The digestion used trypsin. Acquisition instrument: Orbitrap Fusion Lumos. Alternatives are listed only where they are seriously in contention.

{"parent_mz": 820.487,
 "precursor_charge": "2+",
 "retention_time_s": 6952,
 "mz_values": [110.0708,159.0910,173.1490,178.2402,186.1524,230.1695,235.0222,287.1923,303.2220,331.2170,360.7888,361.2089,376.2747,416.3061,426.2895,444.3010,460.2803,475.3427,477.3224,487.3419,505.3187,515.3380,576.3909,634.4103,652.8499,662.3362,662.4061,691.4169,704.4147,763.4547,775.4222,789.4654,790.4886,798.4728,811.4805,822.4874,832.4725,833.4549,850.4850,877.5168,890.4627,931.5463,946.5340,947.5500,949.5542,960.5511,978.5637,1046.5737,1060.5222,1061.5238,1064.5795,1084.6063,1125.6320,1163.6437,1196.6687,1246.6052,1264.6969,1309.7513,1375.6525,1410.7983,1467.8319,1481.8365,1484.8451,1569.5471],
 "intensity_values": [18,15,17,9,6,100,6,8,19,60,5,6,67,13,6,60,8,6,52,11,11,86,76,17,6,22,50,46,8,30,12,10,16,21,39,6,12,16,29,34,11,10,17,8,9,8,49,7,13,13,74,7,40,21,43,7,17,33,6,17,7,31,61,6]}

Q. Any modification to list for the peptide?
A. Yes. To be listed: a TMT 6/10/11-plex tag on the N-terminus and a TMT 6/10/11-plex tag on K11.

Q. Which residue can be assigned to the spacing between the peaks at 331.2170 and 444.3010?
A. Delta = 113.0840; match: leucine or isoleucine (L/I) (residue mass 113.0841).

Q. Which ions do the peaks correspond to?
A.
m/z 230.1695: whole tag
m/z 303.2220: a1
m/z 331.2170: b1
m/z 376.2747: y1
m/z 416.3061: a2
m/z 426.2895: b2-18
m/z 444.3010: b2
m/z 477.3224: y2
m/z 487.3419: a3
m/z 515.3380: b3
m/z 576.3909: y3
m/z 634.4103: a4
m/z 662.4061: b4
m/z 691.4169: y4
m/z 763.4547: b5
m/z 790.4886: y5
m/z 811.4805: precursor-18(2+)
m/z 822.4874: a6
m/z 832.4725: b6-18
m/z 850.4850: b6
m/z 877.5168: y6
m/z 931.5463: b7-18
m/z 949.5542: b7
m/z 960.5511: y7-18
m/z 978.5637: y7
m/z 1046.5737: b8-18
m/z 1064.5795: b8
m/z 1125.6320: y8
m/z 1163.6437: b9
m/z 1196.6687: y9
m/z 1264.6969: b10
m/z 1309.7513: y10

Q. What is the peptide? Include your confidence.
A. [TMT6plex]-TLAFTSVDVTK[TMT6plex] - high, 99%